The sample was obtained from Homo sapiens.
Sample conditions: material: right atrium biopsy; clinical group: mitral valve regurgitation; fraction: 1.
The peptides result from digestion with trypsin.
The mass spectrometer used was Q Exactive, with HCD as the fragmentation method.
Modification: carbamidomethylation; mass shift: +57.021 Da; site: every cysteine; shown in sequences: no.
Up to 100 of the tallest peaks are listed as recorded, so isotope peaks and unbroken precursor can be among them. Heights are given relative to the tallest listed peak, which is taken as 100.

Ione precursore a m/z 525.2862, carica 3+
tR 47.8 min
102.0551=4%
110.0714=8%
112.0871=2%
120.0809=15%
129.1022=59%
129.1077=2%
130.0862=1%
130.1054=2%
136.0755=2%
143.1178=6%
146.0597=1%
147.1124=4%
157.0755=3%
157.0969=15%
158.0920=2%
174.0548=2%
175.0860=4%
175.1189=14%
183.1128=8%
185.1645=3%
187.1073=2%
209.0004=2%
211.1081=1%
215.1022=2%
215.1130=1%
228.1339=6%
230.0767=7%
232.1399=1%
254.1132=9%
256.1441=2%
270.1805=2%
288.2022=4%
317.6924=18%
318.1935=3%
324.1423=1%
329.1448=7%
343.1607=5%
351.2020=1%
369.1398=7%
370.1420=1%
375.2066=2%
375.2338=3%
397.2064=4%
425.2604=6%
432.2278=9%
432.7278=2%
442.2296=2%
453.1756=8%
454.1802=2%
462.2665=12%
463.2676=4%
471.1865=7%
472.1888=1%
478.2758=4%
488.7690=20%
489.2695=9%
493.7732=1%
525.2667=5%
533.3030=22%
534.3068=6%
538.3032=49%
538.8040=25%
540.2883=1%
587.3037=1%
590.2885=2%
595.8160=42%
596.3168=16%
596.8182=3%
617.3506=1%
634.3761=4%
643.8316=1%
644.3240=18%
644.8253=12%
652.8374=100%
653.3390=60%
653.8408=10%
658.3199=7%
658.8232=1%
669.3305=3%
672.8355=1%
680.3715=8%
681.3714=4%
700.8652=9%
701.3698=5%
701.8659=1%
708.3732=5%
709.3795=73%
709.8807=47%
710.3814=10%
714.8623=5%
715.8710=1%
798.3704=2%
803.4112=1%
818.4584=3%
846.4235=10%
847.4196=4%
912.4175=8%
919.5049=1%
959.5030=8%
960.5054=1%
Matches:
  GVINDVINDRFVGR (secure)
Modified residues: none | Elemental formula: C68H112N22O21 | Theoretical neutral mass: 1572.8372 Da | Mass error: -0.3 ppm | Intensity explained: 77% | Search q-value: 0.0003 | Taxon: Homo sapiens | Stretches of unproven order: G1-V2, F11-V12
Peak labels: 652.8374: y11++, 709.3795: y12++, 653.3390: y11++ M+1, 129.1022: a2, 538.3032: y9++, 709.8807: y12++ M+1, 595.8160: y10++, 538.8040: y9++ M+1, 488.7690: y8++, 644.3240: y11-NH3++, 317.6924: y5++, 596.3168: y10++ M+1, 157.0969: b2, 120.0809: Imm-F, 175.1189: y1, 644.8253: y11-NH3++ M+1, 710.3814: y12++ M+2, 653.8408: y11++ M+2, 846.4235: y7-NH3, 489.2695: y8++ M+1, 700.8652: y12-NH3++, 432.2278: y7++, 959.5030: y8-NH3, 230.0767: int(ND), 329.1448: int(NDV), 228.1339: int(IN), 701.3698: y12-NH3++ M+1, 343.1607: int(IND), 634.3761: y5, 478.2758: y4, 847.4196: y7-NH3 M+1, 318.1935: y5++ M+1, 596.8182: y10++ M+2, 270.1805: b3, 442.2296: int(VIND), 432.7278: y7++ M+1, 375.2066: y6++, 130.1054: a2 M+1, 215.1022: int(DV), 158.0920: y1-NH3, 112.0871: Imm-R-NH3, 187.1073: int(DV-CO), 617.3506: y5-NH3, 587.3037: y10-NH3++, 215.1130: y2-NH3, 701.8659: y12-NH3++ M+2, 232.1399: y2, 960.5054: y8-NH3 M+1, 643.8316: y11-H2O++